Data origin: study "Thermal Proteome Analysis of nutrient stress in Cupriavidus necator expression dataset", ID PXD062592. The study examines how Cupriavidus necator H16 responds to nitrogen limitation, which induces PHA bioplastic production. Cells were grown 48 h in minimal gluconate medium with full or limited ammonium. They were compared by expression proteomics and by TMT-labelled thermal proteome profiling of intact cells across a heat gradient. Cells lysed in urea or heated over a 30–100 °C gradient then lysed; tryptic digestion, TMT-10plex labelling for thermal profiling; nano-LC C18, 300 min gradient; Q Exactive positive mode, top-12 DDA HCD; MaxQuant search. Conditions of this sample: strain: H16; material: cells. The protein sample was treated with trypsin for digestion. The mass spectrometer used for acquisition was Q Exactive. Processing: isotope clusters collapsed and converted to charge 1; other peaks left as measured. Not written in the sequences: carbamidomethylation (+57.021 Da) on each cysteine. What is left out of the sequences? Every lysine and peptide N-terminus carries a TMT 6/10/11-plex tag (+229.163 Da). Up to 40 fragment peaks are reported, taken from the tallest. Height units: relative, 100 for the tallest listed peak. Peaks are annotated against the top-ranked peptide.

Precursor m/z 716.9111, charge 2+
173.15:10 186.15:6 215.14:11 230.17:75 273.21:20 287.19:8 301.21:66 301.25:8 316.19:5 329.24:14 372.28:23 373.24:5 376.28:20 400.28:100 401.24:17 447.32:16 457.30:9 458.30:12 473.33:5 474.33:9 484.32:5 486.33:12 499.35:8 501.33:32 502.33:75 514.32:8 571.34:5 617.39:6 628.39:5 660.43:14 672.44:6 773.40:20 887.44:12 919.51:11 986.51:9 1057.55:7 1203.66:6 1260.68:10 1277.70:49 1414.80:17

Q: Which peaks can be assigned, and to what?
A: 230.17 cleaved tag, 287.19 b1, 373.24 a2, 376.28 y1, 401.24 b2, 447.32 y2, 486.33 a3, 514.32 b3, 571.34 b4, 660.43 y4, 773.40 b6, 887.44 b7, 919.51 y7, 986.51 b8, 1057.55 b9

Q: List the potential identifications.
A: GNIGSDNVAK, probability 0.99

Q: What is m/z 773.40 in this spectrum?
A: m/z 773.40 corresponds to b6, i.e. the first 6 residues (GNIGSD), charge 1+.

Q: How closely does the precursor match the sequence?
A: Calculation gives m/z 716.9116, hence an error of -0.8 ppm.

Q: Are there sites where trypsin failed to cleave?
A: No missed sites.

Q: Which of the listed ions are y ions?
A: y1, y2, y4 and y7.